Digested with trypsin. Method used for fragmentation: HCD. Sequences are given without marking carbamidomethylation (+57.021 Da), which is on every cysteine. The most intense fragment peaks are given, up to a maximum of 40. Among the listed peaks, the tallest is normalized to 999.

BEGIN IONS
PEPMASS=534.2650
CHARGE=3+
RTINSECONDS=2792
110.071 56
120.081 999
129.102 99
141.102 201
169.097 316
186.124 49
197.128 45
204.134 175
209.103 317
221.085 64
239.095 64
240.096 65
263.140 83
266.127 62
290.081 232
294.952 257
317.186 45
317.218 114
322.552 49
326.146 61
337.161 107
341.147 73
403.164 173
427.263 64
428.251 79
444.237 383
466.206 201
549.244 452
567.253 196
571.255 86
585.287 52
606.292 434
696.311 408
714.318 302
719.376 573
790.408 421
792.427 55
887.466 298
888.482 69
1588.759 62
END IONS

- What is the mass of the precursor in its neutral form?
  With 1.00728 as the proton mass, (m/z − 1.00728) × 3 = 1599.773 Da.

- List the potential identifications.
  {"AHQETFPALCQ(deam)LGK": 0.99}

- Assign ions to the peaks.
  204.134 = y2 +GK | 317.218 = y3 +L | 606.292 = y5 +CQ(deam) | 719.376 = y6 +L | 790.408 = y7 +A | 887.466 = y8 +P | 444.237 = y8++ | 209.103 = b2 +AH | 337.161 = b3 +Q | 466.206 = b4 +E | 567.253 = b5 +T | 714.318 = b6 +F | 129.102 = y1-H2O | 186.124 = y2-H2O | 428.251 = y4-H2O | 549.244 = b5-H2O | 696.311 = b6-H2O | 141.102 = int(PA-CO) | 169.097 = int(PA) | 266.127 = int(HQ) | 290.081 = int(CQ(deam)) | 403.164 = int(LCQ(deam)) | 571.255 = int(PALCQ(deam)) | 110.071 = imm. H | 120.081 = imm. F